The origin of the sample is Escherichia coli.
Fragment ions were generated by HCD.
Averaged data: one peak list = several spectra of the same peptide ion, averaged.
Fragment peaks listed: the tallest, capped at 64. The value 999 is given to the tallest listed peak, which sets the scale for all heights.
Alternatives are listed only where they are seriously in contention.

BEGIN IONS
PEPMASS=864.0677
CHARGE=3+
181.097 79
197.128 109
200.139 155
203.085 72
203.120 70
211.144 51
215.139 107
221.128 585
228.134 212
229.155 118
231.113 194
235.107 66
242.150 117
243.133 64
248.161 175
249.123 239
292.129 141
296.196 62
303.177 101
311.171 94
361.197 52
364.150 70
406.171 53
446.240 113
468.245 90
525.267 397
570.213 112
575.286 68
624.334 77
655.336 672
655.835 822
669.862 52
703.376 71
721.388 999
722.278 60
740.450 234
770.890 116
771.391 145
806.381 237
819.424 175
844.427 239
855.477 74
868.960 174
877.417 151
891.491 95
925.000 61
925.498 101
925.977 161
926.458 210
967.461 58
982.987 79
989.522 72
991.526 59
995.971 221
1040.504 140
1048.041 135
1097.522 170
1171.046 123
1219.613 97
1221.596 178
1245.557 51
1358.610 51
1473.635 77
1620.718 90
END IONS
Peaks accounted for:
  248.161 y2
  468.245 y4
  525.267 y5
  624.334 y6
  721.388 y7
  361.197 y7^2
  891.491 y9
  669.862 y12^2
  770.890 y14^2
  844.427 y15^2
  982.987 y17^2
  249.123 b2
  703.376 y7-18
  231.113 b2-18
  722.278 b6-18
  221.128 a2
  311.171 PVGG internal
  364.150 TFD internal
  575.286 PVGGYT internal
  771.391 y14^2 M+1
Rank 1: FTFDN(deam)NYFSDRYQGIPVGGYTK (0.75); or FTFDNN(deam)YFSDRYQGIPVGGYTK (0.20)
Protein's organism: Escherichia coli